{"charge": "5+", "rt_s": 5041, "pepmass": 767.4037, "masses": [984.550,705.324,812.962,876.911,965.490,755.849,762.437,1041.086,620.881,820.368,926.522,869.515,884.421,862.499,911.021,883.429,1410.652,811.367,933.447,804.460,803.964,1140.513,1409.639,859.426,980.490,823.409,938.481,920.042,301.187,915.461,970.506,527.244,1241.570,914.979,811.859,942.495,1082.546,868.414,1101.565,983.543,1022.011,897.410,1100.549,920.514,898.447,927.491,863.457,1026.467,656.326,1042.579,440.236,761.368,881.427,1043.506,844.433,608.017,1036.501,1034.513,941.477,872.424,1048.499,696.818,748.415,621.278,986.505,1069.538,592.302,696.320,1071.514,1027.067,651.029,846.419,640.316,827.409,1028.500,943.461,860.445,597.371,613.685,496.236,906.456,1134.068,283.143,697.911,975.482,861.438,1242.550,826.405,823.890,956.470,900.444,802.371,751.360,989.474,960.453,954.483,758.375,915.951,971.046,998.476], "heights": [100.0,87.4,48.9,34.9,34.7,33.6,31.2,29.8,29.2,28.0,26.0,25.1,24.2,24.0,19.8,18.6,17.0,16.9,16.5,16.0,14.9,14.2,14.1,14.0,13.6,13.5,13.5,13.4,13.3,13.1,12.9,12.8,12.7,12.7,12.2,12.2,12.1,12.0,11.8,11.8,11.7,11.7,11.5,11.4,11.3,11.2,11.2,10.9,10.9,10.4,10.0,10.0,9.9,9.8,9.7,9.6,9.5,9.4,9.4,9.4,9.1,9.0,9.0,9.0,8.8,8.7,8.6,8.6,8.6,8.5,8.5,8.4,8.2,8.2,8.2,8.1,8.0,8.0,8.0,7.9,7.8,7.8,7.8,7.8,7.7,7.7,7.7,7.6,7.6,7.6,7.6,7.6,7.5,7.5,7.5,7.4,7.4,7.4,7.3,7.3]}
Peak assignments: [(440.236, "y3"), (640.316, "y5"), (897.410, "y7"), (1026.467, "y8"), (1140.513, "y9"), (621.278, "y10^2"), (1409.639, "y12"), (705.324, "y12^2"), (755.849, "y13^2"), (820.368, "y14^2"), (876.911, "y15^2"), (933.447, "y16^2"), (1048.499, "y18^2"), (597.371, "b5"), (620.881, "b10^2"), (697.911, "b12^2"), (762.437, "b13^2"), (812.962, "b14^2"), (613.685, "b16^3"), (984.550, "b17^2"), (1041.086, "b18^2"), (696.320, "y12-H2O^2"), (696.818, "y12-NH3^2"), (811.367, "y14-H2O^2"), (811.859, "y14-NH3^2"), (803.964, "b14-H2O^2"), (911.021, "b16-H2O^2"), (804.460, "b14-H2O^2+i"), (1410.652, "y12+i")]
Proposed peptide: RLIVDVIRFQPGETLTEILETPATNEQEAEHQR
P(correct): 99%
Molecular formula: C166H270N48O56 | Cleavages seen: 18 of 32 | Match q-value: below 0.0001 | Protein: Ras GTPase-activating-like protein IQGAP1 (Iqgap1, Q9JKF1) | Location: 1390-1422 | Organism: Mus musculus | Observed mass: 3831.982 Da

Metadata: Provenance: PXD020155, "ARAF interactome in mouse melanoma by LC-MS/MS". The sample was prepared from Mus musculus. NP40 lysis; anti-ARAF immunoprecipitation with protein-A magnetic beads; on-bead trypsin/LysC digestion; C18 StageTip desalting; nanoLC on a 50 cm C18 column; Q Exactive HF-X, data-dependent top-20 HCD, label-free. Conditions of this sample: strain: NRAS-mutated mouse melanoma cells; material: cultured melanoma cells; medium: HAM F-12 with 10% fetal bovine serum; extract: anti-ARAF immunoprecipitation, on-bead tryptic digest. Enzyme: trypsin. Fragment spectra were generated by HCD and measured on Q Exactive HF-X.